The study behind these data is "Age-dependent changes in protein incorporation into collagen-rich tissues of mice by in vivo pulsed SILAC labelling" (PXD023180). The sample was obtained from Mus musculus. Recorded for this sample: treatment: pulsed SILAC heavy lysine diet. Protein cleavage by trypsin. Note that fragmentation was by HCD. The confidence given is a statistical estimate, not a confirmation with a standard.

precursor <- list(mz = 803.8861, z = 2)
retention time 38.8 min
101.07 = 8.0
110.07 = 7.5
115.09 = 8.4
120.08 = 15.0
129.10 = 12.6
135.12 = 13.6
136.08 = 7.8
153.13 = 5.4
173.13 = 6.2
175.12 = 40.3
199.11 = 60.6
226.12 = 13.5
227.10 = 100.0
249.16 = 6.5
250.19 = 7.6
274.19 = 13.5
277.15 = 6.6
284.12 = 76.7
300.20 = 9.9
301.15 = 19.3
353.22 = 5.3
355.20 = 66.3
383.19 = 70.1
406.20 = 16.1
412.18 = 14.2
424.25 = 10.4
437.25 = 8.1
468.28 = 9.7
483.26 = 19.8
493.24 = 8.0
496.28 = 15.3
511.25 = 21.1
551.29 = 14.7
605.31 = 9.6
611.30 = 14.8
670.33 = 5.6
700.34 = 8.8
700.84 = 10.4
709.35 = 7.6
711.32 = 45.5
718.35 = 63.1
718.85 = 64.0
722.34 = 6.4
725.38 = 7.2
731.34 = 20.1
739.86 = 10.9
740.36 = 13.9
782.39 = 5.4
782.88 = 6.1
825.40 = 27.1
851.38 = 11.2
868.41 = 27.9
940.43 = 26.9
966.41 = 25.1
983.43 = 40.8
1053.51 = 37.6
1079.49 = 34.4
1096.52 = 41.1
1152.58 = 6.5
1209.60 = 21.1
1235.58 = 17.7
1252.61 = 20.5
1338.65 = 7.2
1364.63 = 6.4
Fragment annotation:
  284.12 int. PEG
  383.19 int. PEGV
  711.32 y5
  1096.52 y8
  983.43 y7
  175.12 y1
  1079.49 y8-NH3
  868.41 y6
  966.41 y7-NH3
  511.25 b6
  1252.61 y10
  731.34 y12-NH3++
  483.26 a6
  1235.58 y10-NH3
  496.28 int. PEGVI
  611.30 int. PEGVID
  551.29 y4
  412.18 b5
  740.36 y12++ 13C
  226.12 b3
  274.19 y2
  851.38 y6-NH3
  739.86 y12++
  437.25 y3
  101.07 a2
  493.24 b6-H2O
  136.08 imm. Y
  1364.63 y11-NH3
Proposed peptide: GAPEGVIDR[Deamidated]C[Carbamidomethyl]NYVR (prob. 90%)
Modified residues: citrullination on R9 and carbamidomethylation on C10
Elemental formula: C67H107N21O23S
Theoretical neutral mass: 1605.7569 Da
Bonds covered: 12 of 13
Protein match: Sarcoplasmic/endoplasmic reticulum calcium ATPase 1 (Atp2a1, Q8R429)
Measured neutral mass: 1605.758 Da
Order not shown by the fragments: G1-A2